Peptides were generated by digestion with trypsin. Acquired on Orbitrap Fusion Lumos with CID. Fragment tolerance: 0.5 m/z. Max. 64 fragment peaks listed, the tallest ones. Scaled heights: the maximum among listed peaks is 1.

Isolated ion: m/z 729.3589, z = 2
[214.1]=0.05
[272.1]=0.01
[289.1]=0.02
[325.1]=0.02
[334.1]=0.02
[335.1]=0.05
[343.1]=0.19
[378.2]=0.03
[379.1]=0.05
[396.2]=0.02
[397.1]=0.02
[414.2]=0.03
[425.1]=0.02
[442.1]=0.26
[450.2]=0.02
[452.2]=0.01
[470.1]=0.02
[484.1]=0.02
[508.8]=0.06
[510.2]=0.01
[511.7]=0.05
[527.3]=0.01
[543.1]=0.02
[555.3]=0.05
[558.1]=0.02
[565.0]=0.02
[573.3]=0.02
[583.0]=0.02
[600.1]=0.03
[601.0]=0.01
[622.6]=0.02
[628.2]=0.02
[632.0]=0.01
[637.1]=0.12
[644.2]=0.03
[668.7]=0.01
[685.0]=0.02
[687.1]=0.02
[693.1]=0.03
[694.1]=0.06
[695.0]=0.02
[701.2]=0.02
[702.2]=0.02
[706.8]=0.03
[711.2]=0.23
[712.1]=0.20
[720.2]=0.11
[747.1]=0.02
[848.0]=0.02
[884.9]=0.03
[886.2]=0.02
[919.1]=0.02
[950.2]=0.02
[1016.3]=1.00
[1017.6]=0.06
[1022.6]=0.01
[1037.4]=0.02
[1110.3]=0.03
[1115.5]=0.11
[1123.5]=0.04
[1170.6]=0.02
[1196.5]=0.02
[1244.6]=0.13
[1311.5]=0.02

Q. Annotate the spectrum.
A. 214.1 [b2+] | 343.1 [b3+] | 414.2 [a4+] | 425.1 [b4-NH3+] | 442.1 [b4+] | 508.8 [y9++] | 558.1 [y10++] | 711.2 [b7+] | 720.2 [parent-H2O++] | 747.1 [y6+] | 1016.3 [y9+] | 1115.5 [y10+] | 1244.6 [y11+] | 1311.5 [b12+]

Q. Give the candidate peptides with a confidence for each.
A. NVEVPATDEQLDK
Estimated confidence: firm, 99%

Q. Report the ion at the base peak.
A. m/z 1016.3 is y9+: the last 9 residues (PATDEQLDK), charge 1+.

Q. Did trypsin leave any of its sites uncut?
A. None were missed.